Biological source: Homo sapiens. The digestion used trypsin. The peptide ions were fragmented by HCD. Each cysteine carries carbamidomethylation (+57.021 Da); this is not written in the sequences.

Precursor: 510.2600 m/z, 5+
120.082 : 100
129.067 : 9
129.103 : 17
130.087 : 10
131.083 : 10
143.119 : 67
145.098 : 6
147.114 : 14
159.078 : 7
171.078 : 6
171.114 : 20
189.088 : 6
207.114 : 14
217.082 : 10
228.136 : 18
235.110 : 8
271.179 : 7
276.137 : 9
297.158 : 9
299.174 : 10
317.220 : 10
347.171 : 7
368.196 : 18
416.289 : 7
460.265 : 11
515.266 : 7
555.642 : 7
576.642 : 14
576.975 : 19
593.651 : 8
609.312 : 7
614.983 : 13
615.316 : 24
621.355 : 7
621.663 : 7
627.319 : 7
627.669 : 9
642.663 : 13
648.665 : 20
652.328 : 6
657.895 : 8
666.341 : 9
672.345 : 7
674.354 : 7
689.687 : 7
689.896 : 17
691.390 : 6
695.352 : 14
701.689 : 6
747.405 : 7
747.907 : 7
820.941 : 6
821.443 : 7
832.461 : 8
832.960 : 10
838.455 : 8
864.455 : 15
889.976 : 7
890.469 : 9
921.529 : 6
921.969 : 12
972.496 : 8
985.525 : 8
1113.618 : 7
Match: AVGAFSATDSFDHKKFFQM(+15.99)VGLK 90%
Mods: oxidation on M19; Calculated monoisotopic mass: 2546.2628 Da; Matched intensity: 79%; Protein match: Parvalbumin alpha (PVALB, P20472); Protein positions: 15-37; Organism: Homo sapiens; Neutral mass: 2546.264 Da; Order not fixed by the main ion series: A1-V2, F5-S6, H13-K14, Q18-M19, G21-L22
Ions assigned:
immonium F: 120.08
int(GA): 129.07
y1-18: 129.10
y1-17: 130.09
int(SA-28): 131.08
a2: 143.12
y1: 147.11
int(SA): 159.08
b2: 171.11
int(TD-28): 189.09
int(FS-28): 207.11
int(TD): 217.08
b3: 228.14
int(FS): 235.11
a4: 271.18
int(FQ): 276.14
b4: 299.17
y3: 317.22
y4: 416.29
y11^3: 460.27
b6-18: 515.27
y14^3: 576.64
y14^3 isotope: 576.98
y15^3: 614.98
y15^3 isotope: 615.32
y16^3: 648.67
y11-64^2: 657.90
y17^3: 672.35
y6-17: 674.35
y11^2: 689.90
y6: 691.39
y12^2: 747.41
y12^2 isotope: 747.91
y13^2: 820.94
y13^2 isotope: 821.44
y14-64^2: 832.46
y14-64^2 isotope: 832.96
y7: 838.46
y14^2: 864.46
y15-64^2: 889.98
y8-64: 921.53
y15^2: 921.97
y16^2: 972.50
y8: 985.53
y9: 1113.62